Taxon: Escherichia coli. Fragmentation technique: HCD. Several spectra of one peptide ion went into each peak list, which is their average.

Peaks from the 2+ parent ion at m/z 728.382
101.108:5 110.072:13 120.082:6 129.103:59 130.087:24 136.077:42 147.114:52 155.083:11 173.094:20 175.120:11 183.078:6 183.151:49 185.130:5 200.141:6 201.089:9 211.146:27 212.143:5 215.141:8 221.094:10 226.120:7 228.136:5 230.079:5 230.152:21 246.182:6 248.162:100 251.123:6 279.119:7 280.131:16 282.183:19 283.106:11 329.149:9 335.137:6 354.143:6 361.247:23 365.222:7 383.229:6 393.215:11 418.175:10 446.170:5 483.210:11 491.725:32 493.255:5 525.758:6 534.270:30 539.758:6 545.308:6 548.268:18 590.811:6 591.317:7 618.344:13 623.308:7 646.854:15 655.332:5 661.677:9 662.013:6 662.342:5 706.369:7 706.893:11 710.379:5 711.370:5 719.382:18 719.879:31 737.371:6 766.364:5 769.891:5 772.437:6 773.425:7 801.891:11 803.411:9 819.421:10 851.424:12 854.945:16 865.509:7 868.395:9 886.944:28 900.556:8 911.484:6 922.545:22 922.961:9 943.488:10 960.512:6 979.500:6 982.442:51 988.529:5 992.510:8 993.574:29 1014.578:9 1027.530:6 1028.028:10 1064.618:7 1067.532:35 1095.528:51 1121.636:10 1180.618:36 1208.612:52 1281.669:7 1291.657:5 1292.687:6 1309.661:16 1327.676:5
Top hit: YGNGAAGGVVNIITK and a sodium ion in place of a proton (+21.982 Da), position not fixed by the fragments
Reliability: secure
From protein: Ferrienterobactin receptor (fepA, P05825); Residues: 155-169
Annotation: 383.229 -> y3, 865.509 -> y8, 922.545 -> y9, 993.574 -> y10, 1064.618 -> y11, 1121.636 -> y12, 618.344 -> y13^2, 646.854 -> y14^2, 221.094 -> b2, 335.137 -> b3, 365.222 -> y3-18, 446.170 -> b5-17, 719.382 -> p-18^2, 719.879 -> p-17^2, 101.108 -> imm. K, 136.077 -> imm. Y